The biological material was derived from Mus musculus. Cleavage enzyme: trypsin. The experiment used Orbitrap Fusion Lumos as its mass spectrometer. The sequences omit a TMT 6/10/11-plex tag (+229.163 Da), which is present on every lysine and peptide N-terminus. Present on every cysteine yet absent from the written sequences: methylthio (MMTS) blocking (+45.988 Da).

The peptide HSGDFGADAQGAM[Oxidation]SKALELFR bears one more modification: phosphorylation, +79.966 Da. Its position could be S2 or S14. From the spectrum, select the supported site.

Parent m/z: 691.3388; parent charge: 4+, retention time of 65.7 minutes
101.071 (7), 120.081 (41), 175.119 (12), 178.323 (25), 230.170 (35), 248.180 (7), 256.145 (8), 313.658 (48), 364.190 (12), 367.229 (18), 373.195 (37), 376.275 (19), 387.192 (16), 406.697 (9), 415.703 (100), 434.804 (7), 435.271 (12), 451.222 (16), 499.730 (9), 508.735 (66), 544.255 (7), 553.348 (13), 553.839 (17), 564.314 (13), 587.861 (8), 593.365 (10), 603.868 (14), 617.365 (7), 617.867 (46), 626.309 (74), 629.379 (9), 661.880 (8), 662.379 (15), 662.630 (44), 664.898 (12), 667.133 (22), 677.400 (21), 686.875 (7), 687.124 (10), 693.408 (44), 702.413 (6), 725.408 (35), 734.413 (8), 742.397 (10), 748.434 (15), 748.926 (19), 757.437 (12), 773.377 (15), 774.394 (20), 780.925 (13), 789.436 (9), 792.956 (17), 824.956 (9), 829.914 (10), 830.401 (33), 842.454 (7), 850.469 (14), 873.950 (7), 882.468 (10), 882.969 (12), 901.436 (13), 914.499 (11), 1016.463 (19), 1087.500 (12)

The modified residue is S14: HSGDFGADAQGAM[Oxidation]S[Phospho]KALELFR. The assignment to S14 agrees with b6^2 at 415.703, b8^2 at 508.735 and b4 at 626.309, while the assignment to S2 does not.

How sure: 99%
Fragment annotation:
* 101.07 = Q immonium
* 120.08 = F immonium
* 175.12 = y1
* 230.17 = cleaved tag
* 256.15 = b3^2
* 313.66 = b4^2
* 367.23 = b1
* 387.19 = b5^2
* 406.70 = b6-H2O^2
* 415.70 = b6^2
* 435.27 = y3
* 451.22 = b7^2
* 499.73 = b8-H2O^2
* 508.74 = b8^2
* 544.26 = b9^2
* 553.35 = y7^2
* 564.31 = y4
* 587.86 = y8-H3PO4^2
* 626.31 = b4
* 677.40 = y5
* 725.41 = y11-H3PO4^2
* 742.40 = y11-CH4SO^2
* 748.43 = y6
* 773.38 = b5
* 774.39 = y11^2
* 789.44 = y12-H3PO4^2
* 824.96 = y13-H3PO4^2
* 829.91 = y12-NH3^2
* 830.40 = b6
* 873.95 = y13^2
* 882.47 = y14-H3PO4^2
* 882.97 = y14-H3PO4^2 M+1
* 901.44 = b7
* 1016.46 = b8
* 1087.50 = b9